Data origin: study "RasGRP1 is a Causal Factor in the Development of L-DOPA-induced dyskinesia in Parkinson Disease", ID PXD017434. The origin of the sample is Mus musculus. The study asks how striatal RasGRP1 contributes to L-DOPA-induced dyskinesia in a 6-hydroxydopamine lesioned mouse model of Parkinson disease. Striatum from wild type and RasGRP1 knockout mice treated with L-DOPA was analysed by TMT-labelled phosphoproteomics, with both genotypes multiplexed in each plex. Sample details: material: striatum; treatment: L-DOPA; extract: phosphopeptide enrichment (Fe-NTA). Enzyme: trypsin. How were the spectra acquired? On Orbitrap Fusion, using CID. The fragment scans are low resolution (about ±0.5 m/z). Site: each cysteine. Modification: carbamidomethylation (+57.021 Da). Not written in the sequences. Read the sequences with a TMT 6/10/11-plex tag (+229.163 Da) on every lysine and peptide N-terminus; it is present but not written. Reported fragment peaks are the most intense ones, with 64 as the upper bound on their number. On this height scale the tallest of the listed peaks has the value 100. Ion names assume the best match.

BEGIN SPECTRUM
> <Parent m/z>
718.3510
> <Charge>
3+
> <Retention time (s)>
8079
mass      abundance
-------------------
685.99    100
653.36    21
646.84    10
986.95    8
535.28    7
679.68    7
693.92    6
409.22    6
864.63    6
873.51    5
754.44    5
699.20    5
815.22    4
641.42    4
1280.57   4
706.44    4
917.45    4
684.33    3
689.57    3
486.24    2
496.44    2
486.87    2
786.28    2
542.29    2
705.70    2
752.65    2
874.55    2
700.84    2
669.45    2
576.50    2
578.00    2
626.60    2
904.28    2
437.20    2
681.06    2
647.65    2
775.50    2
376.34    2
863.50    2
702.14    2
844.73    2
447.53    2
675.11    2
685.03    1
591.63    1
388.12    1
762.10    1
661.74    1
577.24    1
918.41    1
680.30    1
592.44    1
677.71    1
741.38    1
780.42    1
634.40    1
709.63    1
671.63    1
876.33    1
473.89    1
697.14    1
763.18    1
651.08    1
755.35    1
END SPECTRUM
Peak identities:
  409.22 y3
  486.24 y9-H3PO4^2
  496.44 y4
  535.28 y9^2
  641.42 b4
  685.99 precursor-H3PO4^3
  706.44 y6
  754.44 b5
  755.35 b5+i
  873.51 y7
  917.45 b6
  918.41 b6+i
  1280.57 b9
Ranked matches:
#1 SPQVLYS[Phospho]PVS[Phospho]PLSPHR | 80%
#2 SPQVLYS[Phospho]PVSPLS[Phospho]PHR | 15%
Source protein: Protein bassoon (Bsn, O88737)
Protein positions: 2799-2814
Species: Mus musculus